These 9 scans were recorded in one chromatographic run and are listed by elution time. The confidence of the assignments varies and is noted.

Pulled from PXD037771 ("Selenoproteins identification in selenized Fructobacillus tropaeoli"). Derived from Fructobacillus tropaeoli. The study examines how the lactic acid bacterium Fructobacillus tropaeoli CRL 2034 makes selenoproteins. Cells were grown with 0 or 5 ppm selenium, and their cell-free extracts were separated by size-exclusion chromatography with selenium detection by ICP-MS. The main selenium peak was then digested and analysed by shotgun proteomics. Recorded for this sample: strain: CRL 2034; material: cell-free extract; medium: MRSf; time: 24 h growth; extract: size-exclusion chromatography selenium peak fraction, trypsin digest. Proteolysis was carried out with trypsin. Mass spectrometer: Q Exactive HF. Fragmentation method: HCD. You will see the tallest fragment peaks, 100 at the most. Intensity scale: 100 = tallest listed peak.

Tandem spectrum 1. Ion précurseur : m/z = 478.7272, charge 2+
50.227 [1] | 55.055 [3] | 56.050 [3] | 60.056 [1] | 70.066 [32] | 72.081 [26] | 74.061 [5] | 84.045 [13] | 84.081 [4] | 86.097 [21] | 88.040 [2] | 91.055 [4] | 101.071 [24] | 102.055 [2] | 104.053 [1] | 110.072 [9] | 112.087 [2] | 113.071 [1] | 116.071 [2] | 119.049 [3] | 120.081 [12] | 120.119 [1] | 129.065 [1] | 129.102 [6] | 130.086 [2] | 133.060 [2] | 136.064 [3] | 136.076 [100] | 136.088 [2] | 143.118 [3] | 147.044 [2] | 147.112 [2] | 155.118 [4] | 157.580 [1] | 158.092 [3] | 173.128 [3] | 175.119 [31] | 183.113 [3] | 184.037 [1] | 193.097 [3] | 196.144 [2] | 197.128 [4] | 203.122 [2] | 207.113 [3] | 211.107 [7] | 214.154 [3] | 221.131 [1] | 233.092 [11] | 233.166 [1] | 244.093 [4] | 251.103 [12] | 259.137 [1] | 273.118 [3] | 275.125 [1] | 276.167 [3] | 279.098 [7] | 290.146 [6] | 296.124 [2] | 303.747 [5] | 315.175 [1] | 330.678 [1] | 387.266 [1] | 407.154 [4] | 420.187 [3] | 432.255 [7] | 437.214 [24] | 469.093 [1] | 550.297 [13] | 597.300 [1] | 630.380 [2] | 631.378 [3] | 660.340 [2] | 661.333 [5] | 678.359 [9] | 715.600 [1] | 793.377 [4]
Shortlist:
1. YDQIFDR (99%)
Protein match: Cell division protein FtsA (ftsA, A0A3F3GYV8); Species: Fructobacillus tropaeoli; Observed mass: 955.440 Da
Assigned peaks: 84.045 is immonium Q-NH3, 86.097 is immonium L/I, 88.040 is immonium D, 101.071 is immonium Q, 112.087 is immonium R-NH3, 120.081 is immonium F, 136.076 is immonium Y, 158.092 is y1-NH3, 175.119 is y1, 244.093 is internal DQ, 251.103 is a2, 273.118 is y2-NH3, 279.098 is b2, 290.146 is y2, 330.678 is y5-H2O++, 407.154 is b3, 420.187 is y3-NH3, 437.214 is y3, 550.297 is y4, 660.340 is y5-H2O, 661.333 is y5-NH3, 678.359 is y5, 793.377 is y6

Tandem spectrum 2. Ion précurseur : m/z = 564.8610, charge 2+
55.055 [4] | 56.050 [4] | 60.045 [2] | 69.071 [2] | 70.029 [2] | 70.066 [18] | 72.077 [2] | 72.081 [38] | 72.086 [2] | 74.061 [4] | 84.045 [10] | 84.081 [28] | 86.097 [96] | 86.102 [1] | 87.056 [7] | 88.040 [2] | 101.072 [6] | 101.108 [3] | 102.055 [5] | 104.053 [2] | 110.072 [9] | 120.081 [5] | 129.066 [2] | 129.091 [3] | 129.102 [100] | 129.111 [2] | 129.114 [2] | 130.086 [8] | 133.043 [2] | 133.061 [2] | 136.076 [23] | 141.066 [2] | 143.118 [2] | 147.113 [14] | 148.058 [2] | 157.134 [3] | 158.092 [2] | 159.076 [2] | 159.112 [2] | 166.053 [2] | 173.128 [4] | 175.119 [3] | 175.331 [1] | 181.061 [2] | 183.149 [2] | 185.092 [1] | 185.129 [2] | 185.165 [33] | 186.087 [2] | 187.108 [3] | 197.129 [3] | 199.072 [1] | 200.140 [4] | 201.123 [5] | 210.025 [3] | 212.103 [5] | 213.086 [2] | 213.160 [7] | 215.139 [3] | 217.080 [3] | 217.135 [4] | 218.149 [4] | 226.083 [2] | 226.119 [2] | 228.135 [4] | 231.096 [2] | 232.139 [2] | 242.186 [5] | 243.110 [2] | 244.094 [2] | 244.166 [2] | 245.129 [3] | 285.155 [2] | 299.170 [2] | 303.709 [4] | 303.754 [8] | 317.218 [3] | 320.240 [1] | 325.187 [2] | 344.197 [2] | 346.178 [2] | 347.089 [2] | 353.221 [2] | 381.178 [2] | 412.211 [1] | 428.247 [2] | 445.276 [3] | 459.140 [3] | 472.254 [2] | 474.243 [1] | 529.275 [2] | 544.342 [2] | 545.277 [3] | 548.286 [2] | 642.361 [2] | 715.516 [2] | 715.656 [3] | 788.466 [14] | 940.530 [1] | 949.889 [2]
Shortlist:
1. VIKPFVQGIK (99%)
Observed mass: 1127.707 Da
Assigned peaks: 70.066 is immonium P, 72.081 is immonium V, 84.045 is immonium Q-NH3, 84.081 is immonium K-NH3, 86.097 is immonium L/I, 101.072 is immonium Q, 101.108 is immonium K, 120.081 is immonium F, 129.102 is y1-H2O, 130.086 is y1-NH3, 147.113 is y1, 185.165 is a2, 213.160 is b2, 242.186 is y2-H2O, 285.155 is internal VQG, 299.170 is internal QGI, 317.218 is y3, 344.197 is internal PFV, 428.247 is y4-NH3, 445.276 is y4, 472.254 is internal PFVQ, 529.275 is internal PFVQG, 544.342 is y5, 642.361 is internal PFVQGI, 788.466 is y7

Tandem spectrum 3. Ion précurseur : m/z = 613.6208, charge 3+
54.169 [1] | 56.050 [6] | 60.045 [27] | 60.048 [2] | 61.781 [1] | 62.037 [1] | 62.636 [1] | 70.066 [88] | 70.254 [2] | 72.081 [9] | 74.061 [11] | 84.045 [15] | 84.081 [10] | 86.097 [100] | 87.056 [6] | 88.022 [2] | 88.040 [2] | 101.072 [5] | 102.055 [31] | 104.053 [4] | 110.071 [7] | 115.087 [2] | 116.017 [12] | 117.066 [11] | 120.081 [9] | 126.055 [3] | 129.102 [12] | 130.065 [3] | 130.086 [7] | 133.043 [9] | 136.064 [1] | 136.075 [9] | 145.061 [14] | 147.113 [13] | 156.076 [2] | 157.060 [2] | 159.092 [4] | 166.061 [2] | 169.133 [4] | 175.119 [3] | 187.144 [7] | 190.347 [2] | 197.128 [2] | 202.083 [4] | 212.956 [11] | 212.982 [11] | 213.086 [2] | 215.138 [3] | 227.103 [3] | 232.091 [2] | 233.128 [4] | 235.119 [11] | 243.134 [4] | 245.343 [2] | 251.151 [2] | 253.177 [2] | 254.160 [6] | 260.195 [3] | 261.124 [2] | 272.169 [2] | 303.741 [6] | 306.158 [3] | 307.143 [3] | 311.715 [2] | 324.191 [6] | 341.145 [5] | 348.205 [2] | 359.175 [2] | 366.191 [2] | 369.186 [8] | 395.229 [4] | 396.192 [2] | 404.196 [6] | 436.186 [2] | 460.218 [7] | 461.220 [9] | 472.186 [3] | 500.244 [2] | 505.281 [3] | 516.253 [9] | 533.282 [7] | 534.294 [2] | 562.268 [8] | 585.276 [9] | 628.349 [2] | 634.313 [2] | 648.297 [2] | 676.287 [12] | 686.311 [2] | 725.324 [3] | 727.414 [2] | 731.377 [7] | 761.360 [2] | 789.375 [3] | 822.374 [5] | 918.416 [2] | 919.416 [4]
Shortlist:
1. SGSNPHLWNDPENMIK (90%)
Protein match: ABC transporter substrate-binding protein (mtsA2, A0A3F3H2L0); Species: Fructobacillus tropaeoli; Observed mass: 1837.841 Da
Assigned peaks: 60.045 is a1, 70.066 is immonium P, 74.061 is y1++, 84.045 is immonium E-H2O, 84.081 is immonium K-NH3, 86.097 is immonium L/I, 87.056 is immonium N, 88.040 is immonium D, 102.055 is immonium E, 104.053 is immonium M, 110.071 is immonium H, 117.066 is a2, 129.102 is y1-H2O, 130.086 is y1-NH3, 145.061 is b2, 147.113 is y1, 159.092 is immonium W, 202.083 is internal SN, 213.086 is internal DP, 227.103 is internal PE, 232.091 is b3, 235.119 is internal PH, 251.151 is internal HL, 260.195 is y2, 341.145 is internal PEN, 348.205 is internal PHL, 359.175 is internal NMI, 366.191 is y6++, 472.186 is internal PENM, 505.281 is y4, 634.313 is y5, 731.377 is y6

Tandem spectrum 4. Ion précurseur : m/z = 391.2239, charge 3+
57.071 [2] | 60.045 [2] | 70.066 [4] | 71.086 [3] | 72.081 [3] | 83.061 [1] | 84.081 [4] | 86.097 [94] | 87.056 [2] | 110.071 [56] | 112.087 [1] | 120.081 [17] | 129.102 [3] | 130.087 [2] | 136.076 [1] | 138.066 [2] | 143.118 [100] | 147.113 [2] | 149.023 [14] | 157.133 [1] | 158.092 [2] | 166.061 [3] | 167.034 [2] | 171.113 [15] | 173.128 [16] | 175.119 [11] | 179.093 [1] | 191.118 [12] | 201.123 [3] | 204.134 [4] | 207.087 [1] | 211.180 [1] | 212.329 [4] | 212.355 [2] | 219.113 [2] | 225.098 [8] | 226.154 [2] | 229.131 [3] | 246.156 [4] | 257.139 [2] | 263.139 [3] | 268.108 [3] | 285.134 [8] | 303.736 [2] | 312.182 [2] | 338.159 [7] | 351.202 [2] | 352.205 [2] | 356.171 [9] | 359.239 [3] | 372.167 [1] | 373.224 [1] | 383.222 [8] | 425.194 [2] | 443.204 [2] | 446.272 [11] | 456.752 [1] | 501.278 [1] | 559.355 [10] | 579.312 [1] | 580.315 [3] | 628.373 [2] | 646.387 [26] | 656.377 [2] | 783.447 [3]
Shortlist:
1. GLAFHSLSIAR (99%)
Observed mass: 1170.650 Da
Assigned peaks: 60.045 is immonium S, 86.097 is immonium L/I, 110.071 is immonium H, 112.087 is immonium R-NH3, 120.081 is immonium F, 143.118 is a2, 158.092 is y1-NH3, 171.113 is b2, 173.128 is internal SL-CO, 175.119 is y1, 191.118 is internal AF-CO, 201.123 is internal SL, 207.087 is internal HS-H2O, 219.113 is internal AF, 225.098 is internal HS, 229.131 is y2-NH3, 246.156 is y2, 257.139 is internal FH-CO, 285.134 is internal FH, 356.171 is internal AFH, 359.239 is y3, 372.167 is internal FHS, 383.222 is y7-H2O++, 443.204 is internal AFHS, 446.272 is y4, 456.752 is y8-H2O++, 501.278 is y9++, 559.355 is y5, 628.373 is y6-H2O, 646.387 is y6, 783.447 is y7

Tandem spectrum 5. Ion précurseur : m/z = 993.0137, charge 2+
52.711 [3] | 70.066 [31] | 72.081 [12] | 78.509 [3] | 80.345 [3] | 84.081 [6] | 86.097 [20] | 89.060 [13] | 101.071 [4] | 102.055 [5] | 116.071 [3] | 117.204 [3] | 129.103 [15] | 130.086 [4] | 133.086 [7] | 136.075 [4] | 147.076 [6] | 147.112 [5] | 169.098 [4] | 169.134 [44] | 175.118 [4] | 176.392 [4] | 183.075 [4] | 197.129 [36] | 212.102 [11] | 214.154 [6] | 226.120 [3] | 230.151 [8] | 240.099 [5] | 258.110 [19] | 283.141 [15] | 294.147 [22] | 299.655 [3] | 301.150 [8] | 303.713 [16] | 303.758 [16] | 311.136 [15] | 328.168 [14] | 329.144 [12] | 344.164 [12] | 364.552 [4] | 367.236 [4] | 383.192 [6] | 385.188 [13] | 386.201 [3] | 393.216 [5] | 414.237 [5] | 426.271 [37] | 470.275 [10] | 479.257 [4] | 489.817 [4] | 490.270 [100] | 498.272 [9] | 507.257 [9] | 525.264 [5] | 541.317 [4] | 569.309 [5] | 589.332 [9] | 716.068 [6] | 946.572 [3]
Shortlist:
1. EAGAPVMGIANSAGGIVPVM[+15.9949]K (90%)
Protein match: Ribonucleoside-diphosphate reductase (FTRO_0060910, A0A3F3H4H7); Species: Fructobacillus tropaeoli; Observed mass: 1984.013 Da
Assigned peaks: 70.066 is immonium P, 72.081 is immonium V, 84.081 is immonium K-NH3, 86.097 is immonium L/I, 102.055 is a1, 129.103 is y1-H2O, 130.086 is y1-NH3, 147.112 is y1, 169.098 is internal AP, 169.134 is internal PV-CO, 183.075 is b2-H2O, 197.129 is internal PV, 226.120 is internal GAP, 230.151 is y2-CH4SO, 240.099 is b3-H2O, 258.110 is b3, 294.147 is y2, 301.150 is a4, 311.136 is b4-H2O, 328.168 is internal PVM, 329.144 is b4, 344.164 is internal PVM[+15.9949], 367.236 is internal GIVP, 385.188 is internal PVMG, 386.201 is internal IANS, 393.216 is y3, 426.271 is y4-CH4SO, 479.257 is y10-NH3++, 490.270 is y4, 498.272 is internal PVMGI, 507.257 is b6-H2O, 525.264 is b6, 569.309 is internal PVMGIA, 589.332 is y5

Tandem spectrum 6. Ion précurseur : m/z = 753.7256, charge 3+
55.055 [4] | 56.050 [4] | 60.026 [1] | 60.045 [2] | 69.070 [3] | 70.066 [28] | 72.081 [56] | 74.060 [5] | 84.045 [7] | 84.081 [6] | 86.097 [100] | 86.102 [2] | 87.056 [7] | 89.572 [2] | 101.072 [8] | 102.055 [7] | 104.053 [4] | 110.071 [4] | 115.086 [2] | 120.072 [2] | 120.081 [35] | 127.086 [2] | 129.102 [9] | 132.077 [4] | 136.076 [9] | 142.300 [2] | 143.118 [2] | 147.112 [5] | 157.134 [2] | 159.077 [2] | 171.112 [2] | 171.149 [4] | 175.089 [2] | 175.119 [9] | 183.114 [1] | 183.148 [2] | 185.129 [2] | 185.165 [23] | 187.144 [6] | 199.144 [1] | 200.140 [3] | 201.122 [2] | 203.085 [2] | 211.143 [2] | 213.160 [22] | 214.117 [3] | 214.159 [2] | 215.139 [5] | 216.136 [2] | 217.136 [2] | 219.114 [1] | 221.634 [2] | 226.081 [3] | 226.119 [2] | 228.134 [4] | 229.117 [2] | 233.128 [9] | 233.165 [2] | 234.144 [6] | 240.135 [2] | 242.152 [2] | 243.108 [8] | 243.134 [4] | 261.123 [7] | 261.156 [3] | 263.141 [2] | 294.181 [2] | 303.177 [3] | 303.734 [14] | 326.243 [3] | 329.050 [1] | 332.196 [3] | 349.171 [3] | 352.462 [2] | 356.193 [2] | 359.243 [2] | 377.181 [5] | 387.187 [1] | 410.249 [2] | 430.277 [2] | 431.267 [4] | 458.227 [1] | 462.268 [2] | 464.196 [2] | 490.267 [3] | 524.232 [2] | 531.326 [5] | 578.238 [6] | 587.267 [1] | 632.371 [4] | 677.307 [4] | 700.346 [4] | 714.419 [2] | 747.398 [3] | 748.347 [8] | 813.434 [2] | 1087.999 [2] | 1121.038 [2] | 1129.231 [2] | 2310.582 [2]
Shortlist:
1. IVIFAAGTGSPYFSTDTTAALR (90%)
Protein match: Uridylate kinase (pyrH, A0A3F3GXV0); Species: Fructobacillus tropaeoli; Observed mass: 2258.155 Da
Assigned peaks: 60.045 is immonium S, 70.066 is immonium P, 72.081 is immonium V, 74.060 is immonium T, 86.097 is immonium L/I, 120.081 is immonium F, 136.076 is immonium Y, 157.134 is internal AL-CO, 159.077 is internal GT, 175.119 is y1, 185.129 is internal AL, 185.165 is a2, 213.160 is b2, 219.114 is internal FA, 233.128 is internal PY-CO, 261.123 is internal PY, 326.243 is b3, 332.196 is internal IFA, 359.243 is y3, 430.277 is y4, 431.267 is internal VIFA, 531.326 is y5, 632.371 is y6, 747.398 is y7

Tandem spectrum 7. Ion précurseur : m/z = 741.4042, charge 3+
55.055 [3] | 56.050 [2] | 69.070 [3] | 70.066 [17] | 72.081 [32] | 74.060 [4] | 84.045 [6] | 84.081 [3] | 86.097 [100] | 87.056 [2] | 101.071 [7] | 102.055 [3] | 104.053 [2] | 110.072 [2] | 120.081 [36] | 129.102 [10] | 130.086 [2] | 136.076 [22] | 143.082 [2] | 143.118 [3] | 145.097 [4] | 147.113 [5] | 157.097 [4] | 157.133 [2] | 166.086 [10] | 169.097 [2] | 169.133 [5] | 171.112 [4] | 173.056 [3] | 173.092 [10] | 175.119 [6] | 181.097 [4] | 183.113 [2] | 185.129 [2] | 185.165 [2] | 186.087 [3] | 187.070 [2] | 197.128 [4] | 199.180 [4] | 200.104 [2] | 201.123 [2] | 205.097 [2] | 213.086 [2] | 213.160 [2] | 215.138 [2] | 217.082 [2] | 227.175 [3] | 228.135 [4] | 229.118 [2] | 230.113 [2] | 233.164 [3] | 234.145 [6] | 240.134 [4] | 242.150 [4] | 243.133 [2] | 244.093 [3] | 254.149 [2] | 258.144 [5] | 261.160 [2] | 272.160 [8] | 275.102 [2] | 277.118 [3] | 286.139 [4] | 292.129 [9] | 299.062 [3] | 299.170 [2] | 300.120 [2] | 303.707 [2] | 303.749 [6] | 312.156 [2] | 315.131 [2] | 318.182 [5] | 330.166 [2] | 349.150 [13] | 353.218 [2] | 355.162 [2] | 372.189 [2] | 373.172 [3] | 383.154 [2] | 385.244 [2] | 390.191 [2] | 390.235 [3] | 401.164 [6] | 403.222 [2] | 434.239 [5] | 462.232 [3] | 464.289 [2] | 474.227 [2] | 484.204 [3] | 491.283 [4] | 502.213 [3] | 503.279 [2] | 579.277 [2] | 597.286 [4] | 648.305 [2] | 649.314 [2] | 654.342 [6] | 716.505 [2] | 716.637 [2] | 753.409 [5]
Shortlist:
1. TAVIEGLAQAIAAGDVPAAIQDK (90%)
Protein match: ATP-binding subunit ClpA (ClpA) (FTRO_0080070, A0A3F3H4L1); Species: Fructobacillus tropaeoli; Observed mass: 2221.191 Da
Assigned peaks: 70.066 is immonium P, 72.081 is immonium V, 74.060 is y1++, 84.045 is immonium E-H2O, 84.081 is immonium K-NH3, 86.097 is immonium L/I, 101.071 is immonium Q, 102.055 is immonium E, 129.102 is y1-H2O, 130.086 is y1-NH3, 145.097 is a2, 147.113 is y1, 173.092 is b2, 200.104 is internal AAG, 240.134 is internal PAA, 242.150 is internal GLA, 244.093 is internal AGD, 254.149 is b3-H2O, 272.160 is b3, 312.156 is internal DVP, 315.131 is internal AAGD, 353.218 is internal PAAI, 372.189 is y3-H2O, 373.172 is y3-NH3, 385.244 is b4, 503.279 is y4

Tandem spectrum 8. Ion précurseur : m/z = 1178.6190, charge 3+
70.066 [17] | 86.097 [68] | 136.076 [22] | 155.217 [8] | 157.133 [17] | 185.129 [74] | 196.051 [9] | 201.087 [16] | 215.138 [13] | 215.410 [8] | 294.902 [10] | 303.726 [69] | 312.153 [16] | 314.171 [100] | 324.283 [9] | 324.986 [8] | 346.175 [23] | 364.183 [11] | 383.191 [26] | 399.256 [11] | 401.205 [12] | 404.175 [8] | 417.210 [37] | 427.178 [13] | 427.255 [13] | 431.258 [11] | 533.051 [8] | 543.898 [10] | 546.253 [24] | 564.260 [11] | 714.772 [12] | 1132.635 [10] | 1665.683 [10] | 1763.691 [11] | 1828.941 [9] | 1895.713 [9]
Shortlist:
1. LAEISYPDVDPNALVHQVVLAGTDEEITINGLK (60%)
Observed mass: 3532.835 Da
Assigned peaks: 70.066 is immonium P, 86.097 is immonium L/I, 136.076 is immonium Y, 157.133 is a2, 185.129 is b2, 201.087 is internal AE, 215.138 is internal IT, 312.153 is internal PDV, 314.171 is b3, 401.205 is internal AEIS, 427.255 is b4, 431.258 is y4

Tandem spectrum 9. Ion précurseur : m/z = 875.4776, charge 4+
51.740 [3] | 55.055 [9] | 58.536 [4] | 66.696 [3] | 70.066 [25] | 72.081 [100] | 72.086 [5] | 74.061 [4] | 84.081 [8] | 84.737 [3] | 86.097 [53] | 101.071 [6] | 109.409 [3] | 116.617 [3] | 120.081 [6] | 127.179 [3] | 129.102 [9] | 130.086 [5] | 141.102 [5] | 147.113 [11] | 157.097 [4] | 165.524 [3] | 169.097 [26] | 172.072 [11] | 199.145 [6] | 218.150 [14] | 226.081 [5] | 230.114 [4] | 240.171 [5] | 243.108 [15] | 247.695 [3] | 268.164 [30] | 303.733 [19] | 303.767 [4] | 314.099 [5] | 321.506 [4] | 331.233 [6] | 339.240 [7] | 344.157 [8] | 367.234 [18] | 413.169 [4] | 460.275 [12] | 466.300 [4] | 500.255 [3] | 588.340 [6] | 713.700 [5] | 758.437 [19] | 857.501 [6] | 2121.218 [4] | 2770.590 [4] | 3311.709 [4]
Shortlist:
1. NGATGVLAQTQHVIDGAVPAVVVDDTLVGLQELAK (90%)
Protein match: UDP-N-acetylmuramoyl-tripeptide--D-alanyl-D-alanine ligase (murF, A0ABN9YU68); Species: Fructobacillus tropaeoli; Observed mass: 3497.881 Da
Assigned peaks: 70.066 is immonium P, 72.081 is immonium V, 74.061 is y1++, 84.081 is immonium K-NH3, 86.097 is immonium L/I, 101.071 is immonium Q, 129.102 is y1-H2O, 130.086 is y1-NH3, 141.102 is internal PA-CO, 147.113 is y1, 157.097 is internal GV, 169.097 is internal PA, 172.072 is b2, 199.145 is internal VV, 218.150 is y2, 226.081 is b3-NH3, 230.114 is internal QT, 243.108 is b3, 268.164 is internal AVP, 331.233 is y3, 344.157 is b4, 367.234 is internal VPAV, 460.275 is y4, 466.300 is internal PAVVV, 588.340 is y5, 758.437 is y7, 857.501 is y8